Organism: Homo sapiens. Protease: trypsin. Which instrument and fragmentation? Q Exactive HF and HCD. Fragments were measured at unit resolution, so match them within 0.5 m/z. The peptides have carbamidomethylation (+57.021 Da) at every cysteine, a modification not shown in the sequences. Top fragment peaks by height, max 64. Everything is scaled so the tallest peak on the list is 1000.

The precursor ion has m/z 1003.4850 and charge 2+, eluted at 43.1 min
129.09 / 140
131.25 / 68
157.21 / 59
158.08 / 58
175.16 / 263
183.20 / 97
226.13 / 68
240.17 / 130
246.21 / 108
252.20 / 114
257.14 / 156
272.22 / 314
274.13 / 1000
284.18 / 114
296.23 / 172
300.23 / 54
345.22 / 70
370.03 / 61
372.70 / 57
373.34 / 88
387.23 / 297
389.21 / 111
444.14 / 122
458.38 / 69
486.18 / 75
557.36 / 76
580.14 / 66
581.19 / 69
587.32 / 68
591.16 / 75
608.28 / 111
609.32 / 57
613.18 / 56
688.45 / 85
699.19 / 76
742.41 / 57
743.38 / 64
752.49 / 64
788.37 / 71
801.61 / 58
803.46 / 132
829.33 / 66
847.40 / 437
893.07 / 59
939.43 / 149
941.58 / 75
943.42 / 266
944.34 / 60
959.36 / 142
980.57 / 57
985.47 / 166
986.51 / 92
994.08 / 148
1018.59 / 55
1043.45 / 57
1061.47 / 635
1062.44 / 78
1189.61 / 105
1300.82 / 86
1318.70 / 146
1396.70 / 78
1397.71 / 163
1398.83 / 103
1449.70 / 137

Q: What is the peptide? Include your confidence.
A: LCLVAMEKPASTNSDDVR [0.99]

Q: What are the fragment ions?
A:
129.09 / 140 ?
131.25 / 68 ?
157.21 / 59 y1-H2O
158.08 / 58 ?
175.16 / 263 y1
183.20 / 97 ?
226.13 / 68 ?
240.17 / 130 ?
246.21 / 108 a2
252.20 / 114 ?
257.14 / 156 y2-NH3 or b2-NH3
272.22 / 314 ?
274.13 / 1000 b2 or y2
284.18 / 114 ?
296.23 / 172 ?
300.23 / 54 ?
345.22 / 70 ?
370.03 / 61 ?
372.70 / 57 ?
373.34 / 88 ?
387.23 / 297 b3
389.21 / 111 y3
444.14 / 122 ?
458.38 / 69 a4
486.18 / 75 ?
557.36 / 76 b5
580.14 / 66 ?
581.19 / 69 ?
587.32 / 68 ?
591.16 / 75 y5
608.28 / 111 ?
609.32 / 57 ?
613.18 / 56 ?
688.45 / 85 b6
699.19 / 76 ?
742.41 / 57 ?
743.38 / 64 ?
752.49 / 64 ?
788.37 / 71 y7-H2O
801.61 / 58 ?
803.46 / 132 ?
829.33 / 66 ?
847.40 / 437 ?
893.07 / 59 ?
939.43 / 149 ?
941.58 / 75 ?
943.42 / 266 ?
944.34 / 60 ?
959.36 / 142 ?
980.57 / 57 ?
985.47 / 166 ?
986.51 / 92 ?
994.08 / 148 ?
1018.59 / 55 ?
1043.45 / 57 y10-H2O
1061.47 / 635 y10
1062.44 / 78 y10 iso1
1189.61 / 105 y11
1300.82 / 86 ?
1318.70 / 146 y12
1396.70 / 78 ?
1397.71 / 163 b13-H2O
1398.83 / 103 b13-H2O iso1
1449.70 / 137 y13